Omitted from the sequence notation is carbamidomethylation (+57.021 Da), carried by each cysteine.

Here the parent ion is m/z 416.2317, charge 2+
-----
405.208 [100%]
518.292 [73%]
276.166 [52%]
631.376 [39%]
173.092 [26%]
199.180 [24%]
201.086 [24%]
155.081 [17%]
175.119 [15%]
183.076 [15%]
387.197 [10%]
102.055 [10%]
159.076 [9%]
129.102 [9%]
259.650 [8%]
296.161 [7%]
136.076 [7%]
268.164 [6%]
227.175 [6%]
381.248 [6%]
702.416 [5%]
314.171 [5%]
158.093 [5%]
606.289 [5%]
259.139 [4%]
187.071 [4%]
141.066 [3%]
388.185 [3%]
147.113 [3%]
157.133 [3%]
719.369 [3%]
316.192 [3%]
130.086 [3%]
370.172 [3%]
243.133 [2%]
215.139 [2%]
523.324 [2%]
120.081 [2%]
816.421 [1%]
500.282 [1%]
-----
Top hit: EALIETR
P(correct): 65%
Competing matches: EALLETR 35%
The sequence fits with Ile and with Leu.
Precursor neutral mass: 830.449 Da
Identified fragments for the leading candidate:
-----
405.208 [100%] (y3)
518.292 [73%] (y4)
276.166 [52%] (y2)
631.376 [39%] (y5)
173.092 [26%] (a2)
199.180 [24%] (internal LI-28)
201.086 [24%] (b2)
155.081 [17%] (unknown)
175.119 [15%] (y1)
183.076 [15%] (b2-18)
387.197 [10%] (y3-18)
102.055 [10%] (a1)
159.076 [9%] (unknown)
129.102 [9%] (unknown)
259.650 [8%] (y4^2)
296.161 [7%] (b3-18)
136.076 [7%] (unknown)
268.164 [6%] (unknown)
227.175 [6%] (internal LI)
381.248 [6%] (unknown)
702.416 [5%] (y6)
314.171 [5%] (b3)
158.093 [5%] (y1-17)
606.289 [5%] (unknown)
259.139 [4%] (y2-17)
187.071 [4%] (unknown)
141.066 [3%] (unknown)
388.185 [3%] (y3-17)
147.113 [3%] (unknown)
157.133 [3%] (unknown)
719.369 [3%] (unknown)
316.192 [3%] (y5^2)
130.086 [3%] (unknown)
370.172 [3%] (unknown)
243.133 [2%] (internal IE)
215.139 [2%] (internal IE-28)
523.324 [2%] (unknown)
120.081 [2%] (unknown)
816.421 [1%] (unknown)
500.282 [1%] (y4-18)
-----

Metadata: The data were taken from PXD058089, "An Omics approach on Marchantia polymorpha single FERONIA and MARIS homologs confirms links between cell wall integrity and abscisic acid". This sample is of Marchantia polymorpha origin. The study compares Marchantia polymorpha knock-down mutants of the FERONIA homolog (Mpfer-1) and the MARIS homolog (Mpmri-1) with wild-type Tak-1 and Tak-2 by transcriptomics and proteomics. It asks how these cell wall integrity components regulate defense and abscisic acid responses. Conditions of this sample: run type: fraction series; material: thallus with rhizoids; pooled conditions: Tak-1, Tak-2, Mpfer-1, Mpmri-1; extract: strong cation exchange fractionation; fraction: SCX fraction 6. Enzyme: trypsin. MS2 spectra: HCD, acquired on Q Exactive Plus.